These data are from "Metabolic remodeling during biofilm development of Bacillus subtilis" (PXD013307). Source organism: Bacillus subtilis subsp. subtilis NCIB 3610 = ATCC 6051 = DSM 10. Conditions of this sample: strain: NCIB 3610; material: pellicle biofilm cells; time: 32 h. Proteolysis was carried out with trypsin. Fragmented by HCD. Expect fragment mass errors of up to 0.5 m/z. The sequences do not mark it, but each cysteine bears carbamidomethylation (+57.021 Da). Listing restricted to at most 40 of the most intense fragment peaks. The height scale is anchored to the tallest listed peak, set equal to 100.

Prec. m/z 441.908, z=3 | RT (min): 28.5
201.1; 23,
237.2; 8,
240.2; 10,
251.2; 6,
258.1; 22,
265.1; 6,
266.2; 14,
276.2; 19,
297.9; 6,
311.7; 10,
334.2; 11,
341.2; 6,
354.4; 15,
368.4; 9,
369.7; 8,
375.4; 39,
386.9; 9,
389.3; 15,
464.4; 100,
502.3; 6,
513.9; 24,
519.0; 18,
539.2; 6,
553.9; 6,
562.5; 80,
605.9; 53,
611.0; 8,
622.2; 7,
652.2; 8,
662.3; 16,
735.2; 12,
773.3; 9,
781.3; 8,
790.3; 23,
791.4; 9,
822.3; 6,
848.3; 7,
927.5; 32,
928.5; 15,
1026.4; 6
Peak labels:
276.2: y2
389.3: y3
502.3: y4
790.3: y6
927.5: y7
464.4: y7++
1026.4: y8
513.9: y8++
562.5: y9++
375.4: y9+++
605.9: y10++
201.1: b2
822.3: b7
258.1: y2-H2O
386.9: y6-H2O++
662.3: y5 or b6
791.4: y6 isotope
928.5: y7 isotope
Proposed sequence: LSPVHQCLLEK [high]
PTMs: only the fixed ones; Molecular formula: C58H98N16O17S; Calculated monoisotopic mass: 1322.7017 Da; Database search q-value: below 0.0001; Protein's organism: Bacillus subtilis; Measured neutral mass: 1322.702 Da; Residues whose order the peaks leave open: Q6-C7, E10-K11